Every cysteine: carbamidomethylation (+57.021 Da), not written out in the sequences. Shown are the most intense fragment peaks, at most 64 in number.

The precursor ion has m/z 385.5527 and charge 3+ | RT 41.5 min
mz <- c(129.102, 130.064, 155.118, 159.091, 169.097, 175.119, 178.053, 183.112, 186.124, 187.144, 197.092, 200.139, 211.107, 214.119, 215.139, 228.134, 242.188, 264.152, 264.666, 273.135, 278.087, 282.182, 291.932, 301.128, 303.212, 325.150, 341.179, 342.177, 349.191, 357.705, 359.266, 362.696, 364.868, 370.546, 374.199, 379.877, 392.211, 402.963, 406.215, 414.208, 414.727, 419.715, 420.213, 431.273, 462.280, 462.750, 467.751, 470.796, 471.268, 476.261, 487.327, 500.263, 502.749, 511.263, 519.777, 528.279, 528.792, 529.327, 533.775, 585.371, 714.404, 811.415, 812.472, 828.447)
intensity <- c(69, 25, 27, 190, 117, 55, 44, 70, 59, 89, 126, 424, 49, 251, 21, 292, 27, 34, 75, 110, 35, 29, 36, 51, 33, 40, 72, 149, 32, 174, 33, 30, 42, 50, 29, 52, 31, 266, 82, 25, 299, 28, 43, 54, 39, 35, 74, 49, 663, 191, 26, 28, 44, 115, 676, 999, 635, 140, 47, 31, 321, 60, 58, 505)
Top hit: VNINWPQKR
Posterior probability: 0.99
Other possibilities: -
Modified residues: none; Molecular formula: C52H83N17O13; Calculated mass: 1153.6356 Da; Bond coverage: 7 of 8; Protein: Pre-mRNA-splicing factor cwf10 (cwf10, O94316); Residues: 719-727; Precursor neutral mass: 1153.636 Da
Fragment ions: 159.091 [imm. W], 175.119 [y1], 186.124 [a2], 197.092 [b2-NH3], 200.139 [int. NI-CO], 214.119 [b2], 228.134 [int. NI], 264.666 [y4^2], 273.135 [int. NW-CO], 301.128 [int. NW], 303.212 [y2], 342.177 [int. NIN], 349.191 [y5-NH3^2], 357.705 [y5^2], 379.877 [parent-NH3^3], 406.215 [y6-NH3^2], 414.727 [y6^2], 431.273 [y3], 471.268 [y7^2], 511.263 [int. INWP], 519.777 [y8-NH3^2], 714.404 [y5], 811.415 [y6-NH3], 828.447 [y6]

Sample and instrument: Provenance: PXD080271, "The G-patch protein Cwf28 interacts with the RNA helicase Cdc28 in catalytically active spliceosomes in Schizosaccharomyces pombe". Derived from Schizosaccharomyces pombe. Experimental condition: strain: h- cwf28-TAP::KanMX4; genotype: Cwf28 C-terminally TAP-tagged; material: tandem affinity purification eluate from cells; treatment: bait: Cwf28-TAP; medium: YE + 5S, 32 °C; extract: tandem affinity purification, tryptic digest. Enzymatic digestion was performed using trypsin. Fragmentation by HCD; spectra measured on LTQ Orbitrap Elite.